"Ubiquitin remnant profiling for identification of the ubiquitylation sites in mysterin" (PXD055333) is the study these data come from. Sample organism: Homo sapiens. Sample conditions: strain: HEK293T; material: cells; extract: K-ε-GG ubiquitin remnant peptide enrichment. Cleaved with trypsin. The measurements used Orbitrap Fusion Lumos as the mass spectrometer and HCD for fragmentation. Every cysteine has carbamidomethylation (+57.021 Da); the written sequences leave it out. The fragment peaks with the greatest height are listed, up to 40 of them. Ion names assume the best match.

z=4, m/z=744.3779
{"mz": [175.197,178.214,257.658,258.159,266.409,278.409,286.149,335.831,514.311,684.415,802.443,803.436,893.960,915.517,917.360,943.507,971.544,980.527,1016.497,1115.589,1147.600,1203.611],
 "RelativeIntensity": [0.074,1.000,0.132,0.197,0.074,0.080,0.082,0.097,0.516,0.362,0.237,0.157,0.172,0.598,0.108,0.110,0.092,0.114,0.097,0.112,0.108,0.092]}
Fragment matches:
- 514.311: y3 +PK[+114.0429]R
- 257.658: y3^2
- 684.415: y5 +GL
- 915.517: y15^2
- 917.360: b12
Candidate: GDSTGEAGAGGGVEPSLEHLLDIQGLPK[+114.0429]R (possible)
Neutral mass: 2973.482 Da